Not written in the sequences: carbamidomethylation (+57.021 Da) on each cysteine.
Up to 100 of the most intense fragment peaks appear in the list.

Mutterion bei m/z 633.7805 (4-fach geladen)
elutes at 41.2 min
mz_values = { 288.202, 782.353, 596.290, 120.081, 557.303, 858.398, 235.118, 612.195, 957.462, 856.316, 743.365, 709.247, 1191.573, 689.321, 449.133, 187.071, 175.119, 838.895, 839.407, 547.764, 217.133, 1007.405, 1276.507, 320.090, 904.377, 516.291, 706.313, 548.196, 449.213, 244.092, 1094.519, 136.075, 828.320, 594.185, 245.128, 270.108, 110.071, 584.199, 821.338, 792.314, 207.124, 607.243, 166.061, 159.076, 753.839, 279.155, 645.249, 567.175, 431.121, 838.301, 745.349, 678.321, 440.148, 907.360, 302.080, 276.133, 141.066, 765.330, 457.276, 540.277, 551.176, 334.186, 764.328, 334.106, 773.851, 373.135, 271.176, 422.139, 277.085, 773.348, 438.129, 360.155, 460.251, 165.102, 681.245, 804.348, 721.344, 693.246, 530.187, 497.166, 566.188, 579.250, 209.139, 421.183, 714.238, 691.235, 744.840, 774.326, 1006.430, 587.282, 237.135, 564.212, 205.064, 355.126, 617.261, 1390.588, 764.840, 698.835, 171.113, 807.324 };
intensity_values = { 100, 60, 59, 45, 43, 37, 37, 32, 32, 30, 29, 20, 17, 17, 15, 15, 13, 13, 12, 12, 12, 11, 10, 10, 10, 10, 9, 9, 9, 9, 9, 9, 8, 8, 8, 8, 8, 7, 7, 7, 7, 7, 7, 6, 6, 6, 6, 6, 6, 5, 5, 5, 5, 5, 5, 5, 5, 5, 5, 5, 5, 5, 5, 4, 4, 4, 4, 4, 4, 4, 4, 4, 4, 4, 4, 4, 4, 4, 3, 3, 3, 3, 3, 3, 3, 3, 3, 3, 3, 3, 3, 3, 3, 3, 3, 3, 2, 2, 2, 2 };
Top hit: DGM[Oxidation]EYPFIGEGEPHVDGEPGDLR
Confidence in the match: 99%
Competing matches: none
PTMs: oxidation on M3; Theoretical neutral mass: 2531.0911 Da; Mass error: +0.7 ppm; Backbone bonds with an ion: 17 of 22; Species: Homo sapiens; Precursor neutral mass: 2531.093 Da
Annotated peaks: 175.119 is y1 +R | 288.202 is y2 +L | 460.251 is y4 +GD | 557.303 is y5 +P | 279.155 is y5^2 | 743.365 is y7 +GE | 858.398 is y8 +D | 957.462 is y9 +V | 1094.519 is y10 +H | 547.764 is y10^2 | 1191.573 is y11 +P | 596.290 is y11^2 | 689.321 is y13^2 +GE | 753.839 is y14^2 +E | 782.353 is y15^2 +G | 838.895 is y16^2 +I | 320.090 is b3 +DGM[Oxidation] | 449.133 is b4 +E | 612.195 is b5 +Y | 709.247 is b6 +P | 856.316 is b7 +F | 271.176 is y2-17 | 540.277 is y5-17 | 421.183 is y8-17^2 | 587.282 is y11-18^2 | 744.840 is y14-18^2 | 773.348 is y15-18^2 | 302.080 is b3-18 | 431.121 is b4-18 | 548.196 is b5-64 | 594.185 is b5-18 | 645.249 is b6-64 | 691.235 is b6-18 | 792.314 is b7-64 | 838.301 is b7-18 | 584.199 is a5 | 828.320 is a7 | 159.076 is GE-28 internal | 171.113 is IG internal | 187.071 is GE internal | 205.064 is GM[Oxidation] internal | 207.124 is PH-28 internal | 209.139 is HV-28 internal | 217.133 is PF-28 internal | 235.118 is PH internal | 237.135 is HV internal | 244.092 is GEG internal | 245.128 is PF internal | 270.108 is PGD internal | 277.085 is M[Oxidation]E internal | 334.106 is GM[Oxidation]E internal | 334.186 is PHV internal | 373.135 is GEGE internal | 422.139 is M[Oxidation]EY-18 internal | 440.148 is M[Oxidation]EY internal | 449.213 is PHVD internal | 497.166 is GM[Oxidation]EY internal | 110.071 is immonium H | 120.081 is immonium F | 136.075 is immonium Y | 773.851 is y15-18^2 iso1

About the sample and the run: Material from Homo sapiens was analysed. The sample was digested using trypsin. Fragmentation used: HCD.